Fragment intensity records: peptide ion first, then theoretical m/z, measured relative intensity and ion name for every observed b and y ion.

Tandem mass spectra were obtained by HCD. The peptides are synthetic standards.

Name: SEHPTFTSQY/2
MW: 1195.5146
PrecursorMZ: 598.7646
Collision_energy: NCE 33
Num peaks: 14
182.0812 999 y1
217.0819 95 b2
310.1397 131 y2
354.1408 862 b3
400.6823 107 b7²⁺
451.1936 87 b4
490.7273 36 y8²⁺
552.2413 235 b5
645.2878 44 y5
699.3097 513 b6
800.3574 434 b7
843.3883 43 y7
887.3893 235 b8
1015.4479 199 b9

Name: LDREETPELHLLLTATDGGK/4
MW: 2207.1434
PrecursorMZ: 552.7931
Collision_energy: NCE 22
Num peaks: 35
147.1128 34 y1
229.1183 29 b2
239.1188 112 y5²⁺
261.1557 130 y3
274.6374 71 y6²⁺
322.1559 63 b5²⁺
325.1612 187 y7²⁺
372.6798 498 b6²⁺
376.1827 169 y4
381.7032 43 y8²⁺
445.2297 55 b11³⁺
477.2303 459 y5
482.9244 169 b12³⁺
488.9401 611 y14³⁺
494.7873 19 y10²⁺
520.6191 76 b13³⁺
522.6226 44 y15³⁺
554.3017 88 b14³⁺
610.7990 95 b10²⁺
611.6633 23 b16³⁺
619.8588 55 y12²⁺
643.3046 135 b5
649.3151 341 y7
660.6848 50 y18³⁺
667.3409 217 b11²⁺
699.0270 158 y19³⁺
723.8830 607 b12²⁺
732.9065 999 y14²⁺
744.3522 307 b6
762.3992 115 y8
780.4250 461 b13²⁺
783.4303 34 y15²⁺
830.9489 128 b14²⁺
866.4674 60 b15²⁺
875.4833 49 y9

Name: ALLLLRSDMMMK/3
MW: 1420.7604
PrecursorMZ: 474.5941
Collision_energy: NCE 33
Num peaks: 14
147.1128 539 y1
185.1284 402 b2
278.1533 320 y2
298.2125 66 b3
409.1938 47 y3
449.7008 27 y7²⁺
506.2428 218 y8²⁺
540.2343 91 y4
562.7849 462 y9²⁺
619.3269 999 y10²⁺
675.8690 92 y11²⁺
742.2932 18 y6
898.3943 15 y7
1011.4784 39 y8

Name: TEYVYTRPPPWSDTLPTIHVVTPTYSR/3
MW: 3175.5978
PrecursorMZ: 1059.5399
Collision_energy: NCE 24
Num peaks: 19
175.1190 4 y1
231.0975 3 b2
530.2827 6 y9²⁺
623.3148 3 y5
685.8750 16 y12²⁺
724.3624 5 y6
792.9409 4 y14²⁺
823.4308 13 y7
913.4414 11 b7
922.4993 6 y8
1002.9887 3 b17²⁺
1010.4942 3 b8
1059.5308 999 b18²⁺
1128.0602 9 b19²⁺
1132.5891 9 y20²⁺
1177.5944 7 b20²⁺
1277.6525 4 b22²⁺
1370.7427 9 y12
1806.8698 4 b15

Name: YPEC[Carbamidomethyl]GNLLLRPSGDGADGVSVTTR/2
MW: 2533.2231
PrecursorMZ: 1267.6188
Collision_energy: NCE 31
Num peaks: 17
175.1190 114 y1
276.1666 25 y2
377.2143 40 y3
390.1660 27 b3
563.3148 22 y5
719.4046 999 y7
834.4316 38 y8
962.4902 605 y10
964.5134 28 y19²⁺
1060.5132 45 b9
1073.0394 129 y21²⁺
1137.5608 76 y22²⁺
1216.6143 73 b10
1318.6233 176 y14
1457.7206 24 b13
1572.7476 335 b14
1815.8330 274 b17

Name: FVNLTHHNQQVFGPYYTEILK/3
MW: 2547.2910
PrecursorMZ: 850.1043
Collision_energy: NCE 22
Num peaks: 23
147.1128 2 y1
247.1441 2 b2
513.7789 5 y8²⁺
542.2897 1 y9²⁺
546.2727 8 b9²⁺
610.3020 30 b10²⁺
659.8362 57 b11²⁺
733.3704 30 b12²⁺
761.8811 22 b13²⁺
849.4366 181 b7
850.4381 999 y14²⁺
891.9391 2 b15²⁺
973.4708 25 b16²⁺
1026.5507 15 y8
1038.0209 6 y17²⁺
1083.5721 27 y9
1088.5160 6 b18²⁺
1094.5629 2 y18²⁺
1145.0580 5 b19²⁺
1151.5844 10 y19²⁺
1201.6000 7 b20²⁺
1230.6405 25 y10
1329.7089 5 y11